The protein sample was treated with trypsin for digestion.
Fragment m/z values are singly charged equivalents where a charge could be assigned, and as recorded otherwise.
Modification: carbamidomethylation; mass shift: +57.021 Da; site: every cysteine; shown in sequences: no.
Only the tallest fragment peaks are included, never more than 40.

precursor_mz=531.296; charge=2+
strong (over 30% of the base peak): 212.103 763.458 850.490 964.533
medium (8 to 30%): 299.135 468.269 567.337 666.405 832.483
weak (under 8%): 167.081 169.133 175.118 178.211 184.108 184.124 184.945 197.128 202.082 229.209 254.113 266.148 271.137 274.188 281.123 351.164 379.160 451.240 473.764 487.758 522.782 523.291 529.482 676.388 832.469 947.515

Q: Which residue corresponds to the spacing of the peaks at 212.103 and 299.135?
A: A gap of 87.032 fits serine (S), residue mass 87.032.

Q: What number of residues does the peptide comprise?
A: 10 amino acid residues.

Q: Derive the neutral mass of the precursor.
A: Neutral mass = 2 × (m/z − 1.00728) = 1060.577 Da.

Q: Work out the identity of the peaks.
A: 169.133 = int(PV-CO); 175.118 = y1; 184.108 = a2; 197.128 = int(PV); 202.082 = int(NS); 212.103 = b2; 271.137 = a3; 274.188 = y2; 281.123 = b3-H2O; 299.135 = b3; 379.160 = b4-NH3; 451.240 = y4-NH3; 468.269 = y4; 473.764 = y9-H2O 2+; 522.782 = precursor-NH3 2+; 567.337 = y5; 666.405 = y6; 763.458 = y7; 832.483 = y8-H2O; 850.490 = y8; 947.515 = y9-NH3; 964.533 = y9

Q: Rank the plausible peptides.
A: PNSPVVGHVR
Match probability: 99%
Runners-up: none found

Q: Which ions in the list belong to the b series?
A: b2 and b3.